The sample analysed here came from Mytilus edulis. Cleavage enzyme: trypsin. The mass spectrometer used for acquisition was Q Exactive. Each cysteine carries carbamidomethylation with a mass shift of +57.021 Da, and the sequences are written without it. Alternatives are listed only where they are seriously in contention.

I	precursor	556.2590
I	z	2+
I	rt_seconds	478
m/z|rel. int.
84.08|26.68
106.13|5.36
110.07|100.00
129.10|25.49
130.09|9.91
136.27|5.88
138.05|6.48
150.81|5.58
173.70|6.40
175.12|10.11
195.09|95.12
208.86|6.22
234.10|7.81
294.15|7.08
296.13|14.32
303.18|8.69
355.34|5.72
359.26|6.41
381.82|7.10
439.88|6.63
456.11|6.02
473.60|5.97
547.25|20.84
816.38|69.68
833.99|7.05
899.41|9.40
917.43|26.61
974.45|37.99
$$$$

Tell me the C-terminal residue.
Residue: arginine (R).

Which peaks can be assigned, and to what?
175.12	y1 +R
303.18	y2 +Q
816.38	y7
917.43	y8 +T
974.45	y9 +G
195.09	b2 +HG
296.13	b3 +T
899.41	y8-H2O
547.25	precursor-H2O++
110.07	imm(H)

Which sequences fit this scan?
HGTPSAEEQR - very high, 99%

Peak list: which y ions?
y1, y2, y7, y8 and y9.